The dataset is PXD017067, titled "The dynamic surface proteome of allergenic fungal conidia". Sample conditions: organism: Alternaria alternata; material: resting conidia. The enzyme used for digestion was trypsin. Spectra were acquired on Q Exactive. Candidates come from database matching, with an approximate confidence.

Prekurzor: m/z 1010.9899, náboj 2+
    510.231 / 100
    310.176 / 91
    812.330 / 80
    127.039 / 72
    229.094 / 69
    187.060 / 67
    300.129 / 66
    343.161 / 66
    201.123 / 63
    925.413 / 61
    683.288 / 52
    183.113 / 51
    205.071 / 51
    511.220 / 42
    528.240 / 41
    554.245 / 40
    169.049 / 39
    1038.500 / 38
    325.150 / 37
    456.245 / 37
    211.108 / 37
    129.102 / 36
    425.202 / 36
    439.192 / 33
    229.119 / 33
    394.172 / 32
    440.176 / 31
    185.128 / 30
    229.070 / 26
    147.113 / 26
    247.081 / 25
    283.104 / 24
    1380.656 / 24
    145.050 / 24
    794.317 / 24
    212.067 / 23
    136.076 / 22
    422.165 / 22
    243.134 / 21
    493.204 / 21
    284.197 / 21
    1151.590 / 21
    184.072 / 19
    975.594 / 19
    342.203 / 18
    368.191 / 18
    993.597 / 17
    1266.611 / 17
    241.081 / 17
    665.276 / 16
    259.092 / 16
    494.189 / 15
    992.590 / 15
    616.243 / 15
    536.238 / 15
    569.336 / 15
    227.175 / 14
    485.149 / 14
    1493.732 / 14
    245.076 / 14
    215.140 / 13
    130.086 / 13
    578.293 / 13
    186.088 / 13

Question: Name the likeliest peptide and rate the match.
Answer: EVNNALNDLLIEEEDYK, 99%

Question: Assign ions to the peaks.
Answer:
129.10 y1-H2O
130.09 y1-NH3
136.08 Imm-Y
147.11 y1
185.13 internal AL
186.09 internal NA
201.12 a2
211.11 b2-H2O
215.14 internal IE-CO
227.18 internal LL
229.09 internal NN
229.12 b2
241.08 internal EE-H2O
243.13 internal IE
245.08 internal ED
259.09 internal EE
300.13 internal NNA
310.18 y2
325.15 b3-H2O
342.20 internal DLL
343.16 b3
425.20 y3
439.19 b4-H2O
440.18 b4-NH3
456.25 internal LNDL
510.23 b5-H2O
511.22 b5-NH3
528.24 b5
536.24 y4-H2O
554.25 y4
665.28 y5-H2O
683.29 y5
794.32 y6-H2O
812.33 y6
925.41 y7
1038.50 y8
1151.59 y9
1266.61 y10
1380.66 y11
1493.73 y12

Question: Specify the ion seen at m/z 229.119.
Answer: m/z 229.119 represents b2, namely the first 2 residues (EV), charge 1+.

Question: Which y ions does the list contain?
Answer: y1, y2, y3, y4, y5, y6, y7, y8, y9, y10, y11 and y12.